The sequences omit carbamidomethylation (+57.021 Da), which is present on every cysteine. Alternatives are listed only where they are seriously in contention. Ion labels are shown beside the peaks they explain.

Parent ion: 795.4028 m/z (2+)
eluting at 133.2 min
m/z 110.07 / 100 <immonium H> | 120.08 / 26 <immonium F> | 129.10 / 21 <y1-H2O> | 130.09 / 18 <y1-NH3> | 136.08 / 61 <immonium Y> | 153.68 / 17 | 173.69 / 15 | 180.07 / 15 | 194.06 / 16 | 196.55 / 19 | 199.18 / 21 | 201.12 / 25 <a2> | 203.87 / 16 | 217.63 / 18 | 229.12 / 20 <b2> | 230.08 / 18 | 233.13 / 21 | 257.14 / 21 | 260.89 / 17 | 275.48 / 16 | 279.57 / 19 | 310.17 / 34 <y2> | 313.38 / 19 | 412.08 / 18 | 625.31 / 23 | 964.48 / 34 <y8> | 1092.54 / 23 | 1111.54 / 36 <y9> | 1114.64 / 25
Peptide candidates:
1. DLLHFAATTFYYK [very likely, 90%]
Formula: C78H108N16O20
Calculated mass: 1588.7926 Da
Backbone bonds with an ion: 4 of 12
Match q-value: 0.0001
Taxon: Sparus aurata

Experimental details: Organism(s): Sparus aurata. Experimental condition: material: liver; trial: overcrowding; time: 54 days. The digestion used trypsin. The data come from Q Exactive.